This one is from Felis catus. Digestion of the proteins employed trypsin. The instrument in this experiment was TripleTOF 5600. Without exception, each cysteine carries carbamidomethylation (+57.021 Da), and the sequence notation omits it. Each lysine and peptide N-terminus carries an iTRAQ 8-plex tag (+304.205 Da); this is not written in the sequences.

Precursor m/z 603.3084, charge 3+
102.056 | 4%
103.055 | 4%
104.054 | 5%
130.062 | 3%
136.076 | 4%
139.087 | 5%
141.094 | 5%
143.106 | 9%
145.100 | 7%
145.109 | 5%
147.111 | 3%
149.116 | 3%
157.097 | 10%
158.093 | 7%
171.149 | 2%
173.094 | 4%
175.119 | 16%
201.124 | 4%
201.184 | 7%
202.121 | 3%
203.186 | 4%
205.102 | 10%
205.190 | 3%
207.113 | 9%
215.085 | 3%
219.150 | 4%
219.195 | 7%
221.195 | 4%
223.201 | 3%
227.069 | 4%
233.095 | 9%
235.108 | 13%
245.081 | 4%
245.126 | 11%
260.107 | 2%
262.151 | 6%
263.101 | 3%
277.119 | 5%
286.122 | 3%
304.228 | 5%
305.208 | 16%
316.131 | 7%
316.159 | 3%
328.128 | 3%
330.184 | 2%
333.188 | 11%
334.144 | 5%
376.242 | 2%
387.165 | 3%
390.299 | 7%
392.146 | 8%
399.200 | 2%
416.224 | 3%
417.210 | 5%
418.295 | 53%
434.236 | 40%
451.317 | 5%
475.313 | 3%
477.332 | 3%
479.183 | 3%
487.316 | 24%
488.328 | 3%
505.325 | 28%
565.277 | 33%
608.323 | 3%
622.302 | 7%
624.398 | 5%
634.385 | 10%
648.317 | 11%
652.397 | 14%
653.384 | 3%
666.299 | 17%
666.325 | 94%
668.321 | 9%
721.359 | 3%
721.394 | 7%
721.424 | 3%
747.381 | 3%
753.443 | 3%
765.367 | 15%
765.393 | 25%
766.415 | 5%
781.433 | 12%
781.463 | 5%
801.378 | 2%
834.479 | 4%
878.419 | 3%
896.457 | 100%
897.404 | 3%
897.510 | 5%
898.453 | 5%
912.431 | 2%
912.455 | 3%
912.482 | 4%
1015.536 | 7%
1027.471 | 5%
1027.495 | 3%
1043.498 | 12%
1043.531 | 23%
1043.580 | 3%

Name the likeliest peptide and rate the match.
LSFEDFVTMTASR
Assignment confidence: firm
Not ruled out: none

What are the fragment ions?
102.056 Imm-E, 104.054 Imm-M, 158.093 y(1)-NH3, 173.094 int TA, 175.119 y(1), 201.124 int VT, 205.102 int TM-CO, 207.113 int SF-CO, 215.085 int TM-H2O, 233.095 int TM, 235.108 int SF, 245.126 y(2)-NH3, 262.151 y(2), 263.101 int DF, 277.119 int FE, 316.131 int TMT-H2O, 316.159 y(3)-NH3, 333.188 y(3), 334.144 int TMT, 390.299 a(1), 392.146 int FED, 416.224 y(4)-H2O, 417.210 y(4)-NH3, 418.295 b(1), 434.236 y(4), 477.332 a(2), 487.316 b(2)-H2O, 505.325 b(2), 565.277 y(5), 624.398 a(3), 634.385 b(3)-H2O, 648.317 y(6)-H2O, 652.397 b(3), 666.325 y(6), 747.381 y(7)-H2O, 753.443 a(4), 765.393 y(7), 781.433 b(4), 896.457 b(5), 912.455 y(8), 1015.536 a(6), 1027.495 y(9), 1043.531 b(6)

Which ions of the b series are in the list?
b1, b2, b3, b4, b5 and b6.

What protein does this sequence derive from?
Peflin (LGALS3, A0ABI8A6L5), residues 305 to 317.

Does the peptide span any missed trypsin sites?
Missed sites: 0.